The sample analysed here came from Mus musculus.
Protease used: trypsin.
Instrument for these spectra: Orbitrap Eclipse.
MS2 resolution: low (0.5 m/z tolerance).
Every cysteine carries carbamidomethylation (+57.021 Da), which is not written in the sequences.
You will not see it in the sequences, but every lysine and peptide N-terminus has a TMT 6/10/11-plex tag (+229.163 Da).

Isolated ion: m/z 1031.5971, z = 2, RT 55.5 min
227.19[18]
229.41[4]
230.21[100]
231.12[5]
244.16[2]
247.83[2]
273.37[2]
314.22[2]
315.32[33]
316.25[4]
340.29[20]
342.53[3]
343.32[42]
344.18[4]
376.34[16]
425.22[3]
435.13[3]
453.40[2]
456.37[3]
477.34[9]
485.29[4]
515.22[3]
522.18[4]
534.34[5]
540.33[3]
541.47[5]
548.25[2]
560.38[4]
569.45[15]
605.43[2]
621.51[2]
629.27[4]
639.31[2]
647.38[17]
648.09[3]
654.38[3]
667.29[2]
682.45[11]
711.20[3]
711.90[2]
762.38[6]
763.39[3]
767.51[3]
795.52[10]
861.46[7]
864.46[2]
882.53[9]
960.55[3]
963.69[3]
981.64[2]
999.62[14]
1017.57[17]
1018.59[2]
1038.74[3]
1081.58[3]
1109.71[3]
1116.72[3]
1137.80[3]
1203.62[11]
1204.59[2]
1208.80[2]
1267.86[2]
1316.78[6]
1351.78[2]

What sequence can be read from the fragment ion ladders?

The 2+ precursor at m/z 1031.5971 corresponds to a neutral mass of 2061.180 Da.

y series | from C-terminus | start H2O + H+ (19.018):
y1 376.34: +357.32 = K(+229.16)
y2 477.34: +101.00 = T
y 1081.58: +604.24 = a gap (residues unknown)
From the last y ion to the intact peptide (MH+): 980.61 = a gap (residues unknown)

Start at 1.007 (a proton) and follow the b series from the N-terminus:
b1 343.32: +342.31 = L/I with the terminal +229.16
b3 569.45: +226.13 = a gap (could be E + P, or L/I + L/I, in either order)
b4 682.45: +113.00 = L/I
b5 795.52: +113.07 = L/I
b6 882.53: +87.01 = S
b7 981.64: +99.11 = V
b8 1038.74: +57.10 = G
b9 1137.80: +99.06 = V
b11 1351.78: +213.98 = a gap (could be D + V, or L/I + T, in either order)

Given the precursor mass, the b ion at 1351.78 and the y ion at 477.34 break bonds that are 234.07 apart: a gap (could be A + Y, or F + S, or H + P, or M(+15.99) + S, in either order)

Putting the steps together: L[226.13]LLSVGV[213.98][234.07]TK. This is not a full sequence. L = Leu or Ile.

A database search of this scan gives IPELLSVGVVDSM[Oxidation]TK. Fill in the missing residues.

Gap 226.13 -> PE (226.095)
Gap 213.98 -> VD (214.095)
Gap 234.07 -> SM[Oxidation] (234.067)
Calculated mass 2061.180 Da; observed 2061.180 Da.

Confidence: 0.99
Fragment annotation:
376.34 y1
477.34 y2
1081.58 y8
343.32 b1
569.45 b3
682.45 b4
795.52 b5
882.53 b6
981.64 b7
1038.74 b8
1137.80 b9
1351.78 b11
963.69 b7-H2O
315.32 a1
654.38 a4
767.51 a5
1109.71 a9
1208.80 a10